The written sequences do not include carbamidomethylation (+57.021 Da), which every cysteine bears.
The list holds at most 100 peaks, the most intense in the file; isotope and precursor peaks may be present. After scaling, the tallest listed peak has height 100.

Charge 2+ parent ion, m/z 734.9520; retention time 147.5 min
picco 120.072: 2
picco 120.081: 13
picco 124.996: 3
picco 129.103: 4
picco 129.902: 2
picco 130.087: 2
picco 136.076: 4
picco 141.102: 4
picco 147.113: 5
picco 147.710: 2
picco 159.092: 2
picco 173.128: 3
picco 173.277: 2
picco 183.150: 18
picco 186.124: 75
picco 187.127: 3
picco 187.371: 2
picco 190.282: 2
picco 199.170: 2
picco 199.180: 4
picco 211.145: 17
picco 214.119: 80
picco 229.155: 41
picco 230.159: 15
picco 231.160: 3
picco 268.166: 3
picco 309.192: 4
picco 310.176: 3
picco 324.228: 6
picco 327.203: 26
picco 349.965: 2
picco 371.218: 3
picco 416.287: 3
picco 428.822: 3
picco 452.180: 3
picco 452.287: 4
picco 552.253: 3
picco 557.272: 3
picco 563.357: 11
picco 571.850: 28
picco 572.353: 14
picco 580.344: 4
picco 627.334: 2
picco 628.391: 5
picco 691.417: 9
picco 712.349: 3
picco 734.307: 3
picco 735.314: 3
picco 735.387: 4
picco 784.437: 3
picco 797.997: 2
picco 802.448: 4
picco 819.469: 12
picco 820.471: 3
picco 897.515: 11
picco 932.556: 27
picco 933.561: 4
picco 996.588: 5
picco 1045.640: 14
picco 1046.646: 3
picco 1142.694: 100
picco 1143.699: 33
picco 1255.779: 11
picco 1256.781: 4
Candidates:
1. NVLPLLQQFGLVK - 0.99
PTMs: none | Elemental formula: C70H117N17O17 | Share of listed intensity explained: 87% | Taxon: Homo sapiens
Labelled peaks: 1142.694 y_10, 214.119 b_2, 186.124 a_2, 229.155 y_2-NH3, 1143.699 y_10 isotope, 571.850 y_10 2+, 932.556 y_8, 327.203 b_3, 183.150 int. LP-CO, 211.145 int. LP, 230.159 y_2-NH3 isotope, 1045.640 y_9, 572.353 y_10 2+ isotope, 120.081 Imm-F, 819.469 y_7, 1255.779 y_11, 563.357 y_5, 691.417 y_6, 324.228 int. LPL, 147.113 y_1, 628.391 y_11 2+, 129.103 y_1-H2O, 309.192 b_3-H2O, 1256.781 y_11 isotope, 802.448 y_7-NH3, 933.561 y_8 isotope, 452.287 int. PLLQ, 580.344 int. PLLQQ, 1046.646 y_9 isotope, 416.287 y_4, 231.160 y_2-NH3 2nd isotope, 310.176 b_3-NH3, 187.127 a_2 isotope, 820.471 y_7 isotope, 130.087 y_1-NH3

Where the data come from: Source species: Homo sapiens. Ion dissociation was performed by HCD.